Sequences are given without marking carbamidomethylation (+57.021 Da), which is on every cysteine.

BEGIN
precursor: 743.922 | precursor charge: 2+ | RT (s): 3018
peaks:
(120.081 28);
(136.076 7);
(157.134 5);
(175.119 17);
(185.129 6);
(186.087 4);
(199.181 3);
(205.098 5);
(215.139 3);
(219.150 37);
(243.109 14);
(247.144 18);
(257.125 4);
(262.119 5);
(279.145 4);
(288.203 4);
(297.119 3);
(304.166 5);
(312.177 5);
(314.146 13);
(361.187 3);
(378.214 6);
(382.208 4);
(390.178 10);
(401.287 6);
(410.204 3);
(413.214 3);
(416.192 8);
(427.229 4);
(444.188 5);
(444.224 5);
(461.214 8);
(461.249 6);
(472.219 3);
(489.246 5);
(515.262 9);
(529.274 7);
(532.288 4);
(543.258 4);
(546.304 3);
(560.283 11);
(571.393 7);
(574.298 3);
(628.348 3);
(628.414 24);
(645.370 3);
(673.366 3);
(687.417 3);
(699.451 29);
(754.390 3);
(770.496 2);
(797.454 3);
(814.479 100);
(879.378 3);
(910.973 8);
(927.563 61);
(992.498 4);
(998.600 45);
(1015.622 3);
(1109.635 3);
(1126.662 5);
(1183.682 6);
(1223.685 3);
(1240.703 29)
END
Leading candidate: VFGGQAIN[+0.9840]AGGIIIR
Assignment confidence: very high
PTMs: deamidation on N8
Formula: C67H111N19O19
Backbone bonds with an ion: 12 of 14
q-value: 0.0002
Protein's organism: Cupriavidus necator
Precursor neutral mass: 1485.829 Da
Residues whose order the peaks leave open: V1-F2, G11-I12
Peak labels:
120.081 F immonium
157.134 int(AI-CO)
175.119 y1
185.129 int(AI)
186.087 int(GQ)
205.098 int(FG)
219.150 a2
243.109 int(GGQ)
247.144 b2
257.125 int(GQA)
262.119 int(FGG)
288.203 y2
304.166 b3
314.146 int(GGQA)
361.187 b4
390.178 int(FGGQ)
401.287 y3
461.249 a5
472.219 b5-NH3
489.246 b5
532.288 a6
543.258 b6-NH3
560.283 b6
571.393 y5
628.414 y6
645.370 a7
673.366 b7
699.451 y7
797.454 y8-NH3
814.479 y8
927.563 y9
998.600 y10
1109.635 y11-NH3
1126.662 y11
1183.682 y12
1223.685 y13-NH3
1240.703 y13

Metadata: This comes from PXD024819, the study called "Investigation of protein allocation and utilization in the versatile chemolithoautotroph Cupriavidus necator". In terms of species, the sample is from Cupriavidus necator H16. Recorded for this sample: strain: H16 (DSM 428); genome: GCA_000009285.2; material: whole cells; setting: chemostat steady state; medium: minimal medium, ammonium limitation (fructose carbon source); dilution rate: 0.25 per hour. Digestion enzyme: trypsin. Instrument = Q Exactive HF; fragmentation = HCD.